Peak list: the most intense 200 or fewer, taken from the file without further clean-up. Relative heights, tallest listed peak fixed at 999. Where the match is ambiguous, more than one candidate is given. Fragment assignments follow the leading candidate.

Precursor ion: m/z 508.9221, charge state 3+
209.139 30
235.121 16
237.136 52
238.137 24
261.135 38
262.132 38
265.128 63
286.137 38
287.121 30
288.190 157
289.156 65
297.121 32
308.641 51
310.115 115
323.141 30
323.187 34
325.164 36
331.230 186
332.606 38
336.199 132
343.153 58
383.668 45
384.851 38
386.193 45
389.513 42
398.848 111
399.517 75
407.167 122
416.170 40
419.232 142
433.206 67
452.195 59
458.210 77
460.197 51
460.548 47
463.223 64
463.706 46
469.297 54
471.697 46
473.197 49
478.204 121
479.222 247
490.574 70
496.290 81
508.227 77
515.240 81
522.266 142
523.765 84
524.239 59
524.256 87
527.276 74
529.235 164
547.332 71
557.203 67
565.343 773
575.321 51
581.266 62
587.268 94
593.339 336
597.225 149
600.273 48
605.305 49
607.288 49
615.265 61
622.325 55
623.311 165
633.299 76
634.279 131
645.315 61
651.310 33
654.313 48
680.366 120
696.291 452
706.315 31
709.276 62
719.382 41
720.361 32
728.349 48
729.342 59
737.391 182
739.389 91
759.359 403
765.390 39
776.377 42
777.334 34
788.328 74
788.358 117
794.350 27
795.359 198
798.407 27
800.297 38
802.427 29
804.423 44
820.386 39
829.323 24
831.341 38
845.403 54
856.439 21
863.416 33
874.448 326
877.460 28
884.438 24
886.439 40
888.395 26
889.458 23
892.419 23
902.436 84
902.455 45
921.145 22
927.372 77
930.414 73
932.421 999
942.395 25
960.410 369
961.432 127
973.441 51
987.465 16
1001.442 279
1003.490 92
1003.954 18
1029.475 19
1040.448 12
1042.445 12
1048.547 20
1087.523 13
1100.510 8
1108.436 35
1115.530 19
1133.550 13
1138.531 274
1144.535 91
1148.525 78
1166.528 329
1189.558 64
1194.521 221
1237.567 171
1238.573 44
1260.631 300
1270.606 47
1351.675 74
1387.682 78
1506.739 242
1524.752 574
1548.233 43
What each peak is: [(331.230, "y3"), (565.343, "y5"), (680.366, "y6"), (737.391, "y7"), (874.448, "y8"), (1003.490, "y9"), (1189.558, "y11"), (1387.682, "y13"), (237.136, "b2"), (336.199, "b3"), (522.266, "b5"), (651.310, "b6"), (788.358, "b7"), (845.403, "b8"), (960.410, "b9"), (529.235, "b10++"), (1194.521, "b11"), (633.299, "b12++"), (719.382, "y7-H2O"), (720.361, "y7-NH3"), (856.439, "y8-H2O"), (1270.606, "y12-H2O"), (942.395, "b9-H2O"), (471.697, "b9-H2O++"), (209.139, "a2"), (623.311, "a6"), (932.421, "a9"), (1166.528, "a11"), (1524.752, "precursor"), (286.137, "int VDA"), (310.115, "int HGD"), (407.167, "int HGDP")]
Best candidate: HVVDAT(+27.99)HGDPHALK [60%]; or (+27.99)-HVVDATHGDPHALK [25%]
Positional isomers that this scan does not fully resolve.
Protein: Glutamyl endopeptidase (sspA, P0C1U8); Protein positions: 119-132; Organism: Staphylococcus aureus

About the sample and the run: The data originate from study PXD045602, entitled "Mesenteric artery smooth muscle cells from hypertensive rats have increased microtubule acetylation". Origin (species): Rattus norvegicus. Recorded for this sample: material: mesenteric artery; extract: anti-acetylated tubulin immunoprecipitation, trypsin and Glu-C digest. The proteins underwent trypsin digestion. Analysis was carried out on timsTOF Pro. Peaks come from MaxQuant's processed lists, in which most multiply charged fragments are given as 1+.